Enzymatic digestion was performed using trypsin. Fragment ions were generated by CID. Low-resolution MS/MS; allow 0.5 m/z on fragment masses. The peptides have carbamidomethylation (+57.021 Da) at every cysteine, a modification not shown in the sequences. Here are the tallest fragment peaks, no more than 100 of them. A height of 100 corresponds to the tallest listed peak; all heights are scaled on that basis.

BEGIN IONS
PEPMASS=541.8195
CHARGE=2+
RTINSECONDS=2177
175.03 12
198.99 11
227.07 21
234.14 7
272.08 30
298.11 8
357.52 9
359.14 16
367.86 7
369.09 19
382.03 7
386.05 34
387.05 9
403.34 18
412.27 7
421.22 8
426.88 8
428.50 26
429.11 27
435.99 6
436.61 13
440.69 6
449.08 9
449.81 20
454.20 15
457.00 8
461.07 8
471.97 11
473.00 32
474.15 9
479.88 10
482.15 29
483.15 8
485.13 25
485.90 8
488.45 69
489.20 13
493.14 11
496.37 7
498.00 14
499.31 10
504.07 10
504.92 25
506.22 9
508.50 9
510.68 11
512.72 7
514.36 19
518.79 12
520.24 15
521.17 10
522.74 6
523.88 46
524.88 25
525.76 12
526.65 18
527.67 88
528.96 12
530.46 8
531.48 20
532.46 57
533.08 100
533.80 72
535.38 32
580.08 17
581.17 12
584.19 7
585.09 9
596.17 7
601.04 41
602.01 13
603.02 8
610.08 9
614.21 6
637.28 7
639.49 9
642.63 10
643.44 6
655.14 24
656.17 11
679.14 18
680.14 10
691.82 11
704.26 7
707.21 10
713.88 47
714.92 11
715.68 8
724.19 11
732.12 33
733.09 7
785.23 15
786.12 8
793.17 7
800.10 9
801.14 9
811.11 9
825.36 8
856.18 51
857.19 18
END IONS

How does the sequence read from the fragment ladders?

Precursor m/z 541.8195 at 2+ works out to 1081.624 Da neutral mass.

y series, C-terminal residue first, counted from water plus a proton (19.018):
y1 175.03: +156.01 = R
y2 272.08: +97.05 = P
y3 359.14: +87.06 = S
y4 473.00: +113.86 = N
y5 601.04: +128.04 = K/Q
y7 785.23: +184.19 = a gap (could be A + L/I, or P + S, in either order)
y8 856.18: +70.95 = A
The whole peptide (MH+) lies 226.45 above the last y ion, matching a gap (could be E + P, or L/I + L/I, in either order)

The b series goes from the N-terminus, and its starting value is a proton (1.007):
b2 227.07: +226.06 = a gap (could be E + P, or L/I + L/I, in either order)
b3 298.11: +71.04 = A
b4 369.09: +70.98 = A
b5 482.15: +113.06 = L/I
b6 610.08: +127.93 = K/Q
b7 724.19: +114.11 = N
From: last b ion; to: whole peptide (MH+ - H2O); difference: 340.43 = a stretch that the mass alone does not identify

What the steps support is (226.06 Da)AAL(K/Q)NSPR; they leave the rest open. I and L are not distinguished.

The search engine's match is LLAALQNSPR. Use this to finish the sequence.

LL weighs 226.168, for the gap of 226.06.
Whole peptide: calculated 1081.624 Da, measured 1081.624.

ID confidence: secure, 99%
Ions assigned: y1 (175.03), a2 (198.99), b2 (227.07), y2 (272.08), b3 (298.11), y3 (359.14), b4 (369.09), y4 (473.00), y4 isotope (474.15), b5 (482.15), b5 isotope (483.15), p-18(2+) (532.46), y5-17 (584.19), y5 (601.04), y5 isotope (602.01), b6 (610.08), b7-17 (707.21), b7 (724.19), y7 (785.23), y7 isotope (786.12), b8-18 (793.17), y8 (856.18), y8 isotope (857.19)